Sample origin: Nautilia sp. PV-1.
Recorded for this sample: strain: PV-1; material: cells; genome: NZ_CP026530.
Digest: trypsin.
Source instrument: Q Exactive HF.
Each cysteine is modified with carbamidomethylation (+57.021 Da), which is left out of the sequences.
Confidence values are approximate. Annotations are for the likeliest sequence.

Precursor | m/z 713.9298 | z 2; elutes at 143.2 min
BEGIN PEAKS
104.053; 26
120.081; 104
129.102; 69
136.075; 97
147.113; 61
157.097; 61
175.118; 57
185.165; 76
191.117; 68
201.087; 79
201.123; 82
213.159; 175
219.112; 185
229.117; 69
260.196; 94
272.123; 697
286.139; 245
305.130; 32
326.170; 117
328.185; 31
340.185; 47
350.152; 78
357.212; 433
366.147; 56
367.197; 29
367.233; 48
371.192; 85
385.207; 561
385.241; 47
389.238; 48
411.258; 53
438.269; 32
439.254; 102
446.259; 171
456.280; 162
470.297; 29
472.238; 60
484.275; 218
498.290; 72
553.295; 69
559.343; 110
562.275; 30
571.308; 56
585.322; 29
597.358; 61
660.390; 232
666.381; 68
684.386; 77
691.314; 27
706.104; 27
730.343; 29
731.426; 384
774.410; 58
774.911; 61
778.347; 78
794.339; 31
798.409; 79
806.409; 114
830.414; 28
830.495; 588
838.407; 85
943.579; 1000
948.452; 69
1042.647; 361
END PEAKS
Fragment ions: y1 147.113, y2 260.196, y3 389.238, y4 446.259, y5 559.343, y6 660.390, y7 731.426, y8 830.495, y9 943.579, y10 1042.647, b2 157.097, b3 272.123, b4 385.207, b5 484.275, b6 597.358, y7-H2O++ 357.212, b4-H2O 367.197, a2 129.102, a5 456.280, internal LV-CO 185.165, internal DL-CO 201.123, internal LV 213.159, internal DL 229.117, internal GDL 286.139, internal DLV 328.185, internal IVAT 385.241
Proposed peptide: VGDLVIVATLGEIK - almost certain
Mods: none
Explained intensity: 71%
Cleavages seen: 12 of 13
Precursor neutral mass: 1425.845 Da
Order taken from the database: V1-G2